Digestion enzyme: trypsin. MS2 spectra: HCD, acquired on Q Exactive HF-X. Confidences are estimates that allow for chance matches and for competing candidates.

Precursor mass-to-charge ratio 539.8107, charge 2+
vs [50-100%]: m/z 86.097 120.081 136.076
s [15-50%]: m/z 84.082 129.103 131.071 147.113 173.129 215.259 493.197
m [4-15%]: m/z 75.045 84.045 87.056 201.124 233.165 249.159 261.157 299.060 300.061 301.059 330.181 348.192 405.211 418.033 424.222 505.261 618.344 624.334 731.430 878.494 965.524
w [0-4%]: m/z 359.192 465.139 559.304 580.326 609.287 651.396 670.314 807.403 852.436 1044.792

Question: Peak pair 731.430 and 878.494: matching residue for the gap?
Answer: The spacing comes out at 147.064. That corresponds to phenylalanine (F), residue mass 147.068.

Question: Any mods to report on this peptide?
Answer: No modification to report.

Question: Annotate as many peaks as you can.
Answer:
147.113 → y1
505.261 → y4
618.344 → y5
731.430 → y6
878.494 → y7
965.524 → y8
201.124 → b2
348.192 → b3
129.103 → y1-H2O
359.192 → y3-H2O
330.181 → b3-H2O
173.129 → a2
233.165 → internal-FL-CO
261.157 → internal-FL
84.045 → imm E-H2O
84.082 → imm K-NH3
86.097 → imm L/I
120.081 → imm F

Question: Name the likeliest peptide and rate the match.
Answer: LSFLLQETK [confident, 99%]

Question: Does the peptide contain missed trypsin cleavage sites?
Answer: Zero.